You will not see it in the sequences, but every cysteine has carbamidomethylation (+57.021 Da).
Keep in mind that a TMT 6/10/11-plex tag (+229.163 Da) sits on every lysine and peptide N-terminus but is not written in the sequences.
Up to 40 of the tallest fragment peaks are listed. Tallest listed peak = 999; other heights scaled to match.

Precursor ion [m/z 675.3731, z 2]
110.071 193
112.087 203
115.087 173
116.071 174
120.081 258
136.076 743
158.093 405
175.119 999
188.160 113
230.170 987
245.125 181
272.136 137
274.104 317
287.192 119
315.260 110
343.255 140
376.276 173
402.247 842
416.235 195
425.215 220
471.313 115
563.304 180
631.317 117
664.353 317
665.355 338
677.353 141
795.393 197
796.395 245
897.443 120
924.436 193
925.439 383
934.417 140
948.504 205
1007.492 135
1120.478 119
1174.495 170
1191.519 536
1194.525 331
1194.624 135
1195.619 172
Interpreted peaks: 175.119 is y1 +R | 402.247 is y3 +VQ | 1007.492 is y9 | 343.255 is b1 +L | 471.313 is b3 +AG | 948.504 is b7 | 158.093 is y1-NH3 | 315.260 is a1 | 112.087 is R-NH3 immonium | 120.081 is F immonium | 230.170 is cleaved tag
Proposed sequence: LAGFQSDVQR
Chance of being right: 0.90
Lower-ranked matches: none
PTMs: only the fixed ones | Elemental formula: C56[13C]4H97N16[15N]O18 | Share of listed intensity explained: 40% | Bonds covered: 4 of 9 | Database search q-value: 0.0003 | Neutral mass: 1348.732 Da | Order not shown by the fragments: A2-G3, F4-D7, V8-Q9

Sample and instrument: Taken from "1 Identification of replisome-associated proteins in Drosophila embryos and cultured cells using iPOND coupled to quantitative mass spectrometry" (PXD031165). Species of origin: Drosophila melanogaster. Recorded for this sample: extract: iPOND streptavidin pull-down of EdU-labelled nascent chromatin; multiplexed conditions: EdU pulse and thymidine chase replicates. Peptides were generated by digestion with trypsin. The peptide ions were fragmented by HCD.